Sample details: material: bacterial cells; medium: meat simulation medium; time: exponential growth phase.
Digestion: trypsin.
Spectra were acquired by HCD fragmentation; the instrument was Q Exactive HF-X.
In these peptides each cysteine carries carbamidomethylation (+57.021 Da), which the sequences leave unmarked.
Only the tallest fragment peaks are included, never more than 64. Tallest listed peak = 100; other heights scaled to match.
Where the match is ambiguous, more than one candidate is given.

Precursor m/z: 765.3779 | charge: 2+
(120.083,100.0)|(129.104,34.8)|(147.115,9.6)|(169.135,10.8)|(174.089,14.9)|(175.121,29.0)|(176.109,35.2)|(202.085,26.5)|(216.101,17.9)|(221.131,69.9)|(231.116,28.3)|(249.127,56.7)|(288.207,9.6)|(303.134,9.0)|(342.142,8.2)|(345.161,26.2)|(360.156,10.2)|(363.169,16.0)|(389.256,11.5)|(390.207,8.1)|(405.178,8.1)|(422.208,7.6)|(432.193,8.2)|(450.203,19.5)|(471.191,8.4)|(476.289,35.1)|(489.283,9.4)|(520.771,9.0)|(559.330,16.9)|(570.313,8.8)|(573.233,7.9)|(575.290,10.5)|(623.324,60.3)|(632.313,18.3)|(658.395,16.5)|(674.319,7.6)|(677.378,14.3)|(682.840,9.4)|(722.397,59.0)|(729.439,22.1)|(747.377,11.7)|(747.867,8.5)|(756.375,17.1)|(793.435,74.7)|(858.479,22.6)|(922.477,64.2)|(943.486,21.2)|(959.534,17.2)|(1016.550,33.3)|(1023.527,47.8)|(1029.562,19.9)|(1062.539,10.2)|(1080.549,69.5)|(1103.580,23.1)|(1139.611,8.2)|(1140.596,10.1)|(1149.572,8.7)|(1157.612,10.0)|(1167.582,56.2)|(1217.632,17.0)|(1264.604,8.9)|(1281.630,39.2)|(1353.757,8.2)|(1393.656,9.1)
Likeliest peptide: FTNSGTEAVM[Oxidation]STIR [0.99]
Elemental formula: C63H104N18O24S
Bond coverage: 12 of 13
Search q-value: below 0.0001
Observed mass: 1528.741 Da
Residues the ladder does not order: F1-T2
Peak identities: 120.083 is imm F, 174.089 is NS-CO internal, 175.121 is y(1), 202.085 is NS internal, 216.101 is TN internal, 221.131 is a(2), 231.116 is b(2)-H2O, 249.127 is b(2), 288.207 is y(2), 303.134 is TNS internal, 345.161 is b(3)-H2O, 360.156 is TNSG internal, 363.169 is b(3), 389.256 is y(3), 422.208 is a(4), 432.193 is b(4)-H2O, 450.203 is b(4), 476.289 is y(4), 559.330 is y(5)-CH4SO, 575.290 is y(11)-H2O 2+, 623.324 is y(5), 632.313 is y(12)-H2O 2+, 658.395 is y(6)-CH4SO, 682.840 is y(13)-H2O 2+, 722.397 is y(6), 729.439 is y(7)-CH4SO, 756.375 is precursor-H2O 2+, 793.435 is y(7), 858.479 is y(8)-CH4SO, 922.477 is y(8), 959.534 is y(9)-CH4SO, 1016.550 is y(10)-CH4SO, 1023.527 is y(9), 1062.539 is y(10)-H2O, 1080.549 is y(10), 1103.580 is y(11)-CH4SO, 1149.572 is y(11)-H2O, 1167.582 is y(11), 1217.632 is y(12)-CH4SO, 1264.604 is y(12)-NH3, 1281.630 is y(12)